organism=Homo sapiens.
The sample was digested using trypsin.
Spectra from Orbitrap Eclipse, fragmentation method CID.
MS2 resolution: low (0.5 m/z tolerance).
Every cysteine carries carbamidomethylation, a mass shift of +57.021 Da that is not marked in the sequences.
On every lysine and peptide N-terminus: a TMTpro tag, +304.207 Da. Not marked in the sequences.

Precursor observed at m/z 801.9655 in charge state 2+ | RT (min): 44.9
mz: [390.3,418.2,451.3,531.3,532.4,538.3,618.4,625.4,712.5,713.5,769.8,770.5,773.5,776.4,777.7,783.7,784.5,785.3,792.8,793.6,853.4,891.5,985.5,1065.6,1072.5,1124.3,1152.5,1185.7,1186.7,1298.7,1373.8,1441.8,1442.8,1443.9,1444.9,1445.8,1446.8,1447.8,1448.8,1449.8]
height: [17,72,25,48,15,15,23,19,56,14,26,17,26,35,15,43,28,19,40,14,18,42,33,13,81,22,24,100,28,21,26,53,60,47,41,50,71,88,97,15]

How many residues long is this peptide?
Number of residues: 10.

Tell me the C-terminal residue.
Lysine, symbol K.

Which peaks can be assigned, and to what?
390.3 [a1], 418.2 [b1], 451.3 [y1], 531.3 [b2], 532.4 [b2 iso1], 538.3 [y2], 618.4 [b3], 625.4 [y3], 712.5 [y4], 713.5 [y4 iso1], 792.8 [prec-H2O++], 891.5 [b6], 985.5 [y7], 1065.6 [b8], 1072.5 [y8], 1152.5 [b9], 1185.7 [y9], 1186.7 [y9 iso1]

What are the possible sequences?
LLSGSESSSK [secure, 99%]

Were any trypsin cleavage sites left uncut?
No missed cleavages.

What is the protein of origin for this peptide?
Protein FAM133B (FAM133B, Q5BKY9), residues 80 to 89.

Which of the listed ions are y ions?
y1, y2, y3, y4, y7, y8 and y9.